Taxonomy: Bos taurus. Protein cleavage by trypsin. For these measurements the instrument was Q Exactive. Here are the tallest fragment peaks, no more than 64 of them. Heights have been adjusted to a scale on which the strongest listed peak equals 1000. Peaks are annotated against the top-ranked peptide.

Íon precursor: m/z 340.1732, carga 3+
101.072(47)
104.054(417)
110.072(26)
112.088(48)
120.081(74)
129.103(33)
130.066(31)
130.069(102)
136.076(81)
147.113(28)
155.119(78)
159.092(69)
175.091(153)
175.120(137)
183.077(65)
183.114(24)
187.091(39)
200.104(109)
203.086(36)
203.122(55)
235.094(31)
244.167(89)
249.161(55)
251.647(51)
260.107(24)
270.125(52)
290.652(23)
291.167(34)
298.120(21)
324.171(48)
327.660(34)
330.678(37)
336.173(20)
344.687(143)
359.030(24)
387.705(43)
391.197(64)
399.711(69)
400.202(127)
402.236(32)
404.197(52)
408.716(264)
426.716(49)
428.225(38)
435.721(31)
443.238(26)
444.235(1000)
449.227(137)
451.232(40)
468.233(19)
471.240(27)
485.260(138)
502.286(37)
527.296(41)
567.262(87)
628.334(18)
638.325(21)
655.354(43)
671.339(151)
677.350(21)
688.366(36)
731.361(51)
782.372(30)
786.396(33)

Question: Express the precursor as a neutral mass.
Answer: 1017.498 Da = 3 × (m/z − 1.00728).

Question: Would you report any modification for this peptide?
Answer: No, none to report.

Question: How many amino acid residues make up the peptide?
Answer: Residues: 8.

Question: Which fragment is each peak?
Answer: 101.072 = immonium Q | 104.054 = immonium M | 112.088 = immonium R-NH3 | 159.092 = immonium W | 175.091 = a2 | 175.120 = y1 | 200.104 = int. AQ | 203.086 = b2 | 251.647 = y4 2+ | 336.173 = y5-NH3 2+ | 344.687 = y5 2+ | 400.202 = y6-NH3 2+ | 408.716 = y6 2+ | 435.721 = y7-NH3 2+ | 444.235 = y7 2+ | 485.260 = y4-NH3 | 502.286 = y4 | 671.339 = y5-NH3 | 688.366 = y5

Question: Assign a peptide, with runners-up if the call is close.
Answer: MAQWGNRR
Probability correct: 99%
Competing matches: none